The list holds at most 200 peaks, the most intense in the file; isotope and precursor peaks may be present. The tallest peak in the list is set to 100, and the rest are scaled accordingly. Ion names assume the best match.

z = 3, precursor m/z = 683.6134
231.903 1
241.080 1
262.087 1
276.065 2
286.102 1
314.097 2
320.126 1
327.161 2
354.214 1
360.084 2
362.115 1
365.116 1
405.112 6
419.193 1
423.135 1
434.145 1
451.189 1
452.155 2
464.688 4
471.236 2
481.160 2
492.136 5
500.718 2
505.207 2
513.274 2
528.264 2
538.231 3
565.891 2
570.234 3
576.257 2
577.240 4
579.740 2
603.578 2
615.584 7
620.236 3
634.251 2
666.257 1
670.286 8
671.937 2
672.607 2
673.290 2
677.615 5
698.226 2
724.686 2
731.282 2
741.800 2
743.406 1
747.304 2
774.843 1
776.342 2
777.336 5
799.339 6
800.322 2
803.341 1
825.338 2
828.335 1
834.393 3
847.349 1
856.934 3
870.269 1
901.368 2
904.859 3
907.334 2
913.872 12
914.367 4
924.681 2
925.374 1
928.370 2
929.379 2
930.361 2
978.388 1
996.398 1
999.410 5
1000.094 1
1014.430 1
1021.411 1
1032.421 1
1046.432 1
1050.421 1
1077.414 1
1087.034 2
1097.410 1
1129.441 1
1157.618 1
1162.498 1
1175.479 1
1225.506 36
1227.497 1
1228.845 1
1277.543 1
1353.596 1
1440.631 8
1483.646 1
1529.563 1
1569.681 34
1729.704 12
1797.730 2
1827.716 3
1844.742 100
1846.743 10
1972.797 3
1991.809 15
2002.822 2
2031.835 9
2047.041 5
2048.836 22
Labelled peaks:
m/z 670.286: y5
m/z 799.339: y6
m/z 928.370: y7
m/z 464.688: y7^2+
m/z 999.410: y8
m/z 1225.506: y10
m/z 1353.596: y11
m/z 1440.631: y12
m/z 1569.681: y13
m/z 1729.704: y14
m/z 577.240: y14^3+
m/z 1844.742: y15
m/z 615.584: y15^3+
m/z 1991.809: y16
m/z 996.398: y16^2+
m/z 320.126: b3
m/z 1050.421: b9
m/z 776.342: y13-18^2+
m/z 1827.716: y15-17
m/z 913.872: y15-18^2+
m/z 1032.421: b9-18
m/z 677.615: precursor-18^3+
m/z 2048.836: precursor
m/z 262.087: int(TC[Carbamidomethyl])
m/z 276.065: int(N[Deamidated]C[Carbamidomethyl])
m/z 423.135: int(FN[Deamidated]C[Carbamidomethyl])
m/z 505.207: int(C[Carbamidomethyl]ESK)
m/z 914.367: y15-18^2+ isotope
Best candidate: GFN[Deamidated]C[Carbamidomethyl]ESKPEAEETC[Carbamidomethyl]FDK - probable
Formula: C85H125N21O34S2; Theoretical neutral mass: 2047.8139 Da; Mass error: +2.2 ppm; Bond coverage: 11 of 16; Protein: Fibronectin (FN1, P02751); Location: 84-100; Order taken from the database: P8-E9, T13-K17

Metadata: Sample species: Homo sapiens. The sample was digested using trypsin. Tandem mass spectra were obtained on timsTOF Pro. Charge deconvolution was applied to those fragments whose charge was readable.